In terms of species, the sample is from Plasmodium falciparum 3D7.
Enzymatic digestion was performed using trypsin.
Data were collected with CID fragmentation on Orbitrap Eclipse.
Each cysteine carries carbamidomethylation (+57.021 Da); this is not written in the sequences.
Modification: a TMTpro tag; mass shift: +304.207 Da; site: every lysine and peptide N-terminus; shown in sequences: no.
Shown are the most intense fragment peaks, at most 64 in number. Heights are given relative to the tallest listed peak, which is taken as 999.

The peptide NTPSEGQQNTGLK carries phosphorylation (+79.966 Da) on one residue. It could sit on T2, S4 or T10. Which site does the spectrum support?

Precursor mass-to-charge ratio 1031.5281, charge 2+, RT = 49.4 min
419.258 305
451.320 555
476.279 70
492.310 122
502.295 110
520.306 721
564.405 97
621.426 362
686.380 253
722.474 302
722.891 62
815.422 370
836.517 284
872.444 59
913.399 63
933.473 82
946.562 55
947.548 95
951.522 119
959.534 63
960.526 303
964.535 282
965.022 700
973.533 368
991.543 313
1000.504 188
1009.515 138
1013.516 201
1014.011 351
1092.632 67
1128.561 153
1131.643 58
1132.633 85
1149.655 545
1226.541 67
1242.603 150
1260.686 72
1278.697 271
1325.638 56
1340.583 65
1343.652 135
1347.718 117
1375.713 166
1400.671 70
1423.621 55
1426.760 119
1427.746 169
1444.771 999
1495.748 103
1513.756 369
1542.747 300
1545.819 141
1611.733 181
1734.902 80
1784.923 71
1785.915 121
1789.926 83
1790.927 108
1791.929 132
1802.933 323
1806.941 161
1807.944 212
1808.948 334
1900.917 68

The location is S4: NTPS(ph)EGQQNTGLK. Take b2 at 520.306 and y11 at 1542.747: this evidence fits S4 and not T2. Looking at y4 at 722.474, y5 at 836.517 and y8 at 1149.655, the match is with S4, not with T10.

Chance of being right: 99%
Explained peaks:
1444.77 y11-98
520.31 b2
451.32 y1
1149.66 y8
815.42 b5-98
1513.76 b12-98
621.43 y3
419.26 b1
722.47 y4
1542.75 y11
836.52 y5
1278.70 y9
686.38 b4-98
1000.50 b7-98
1611.73 b12
1128.56 b8-98
1242.60 b9-98
1545.82 y12-98
1343.65 b10-98
492.31 a2
1347.72 y10-98
502.30 b2-18
564.41 y2
947.55 y6-17
1132.63 y8-17
1260.69 y9-18
1400.67 b11-98
1092.63 y7
1226.54 b8
1340.58 b9
913.40 b5
722.89 y11-98^2
872.44 b6-98
1131.64 y8-18
1423.62 b10-18
946.56 y6-18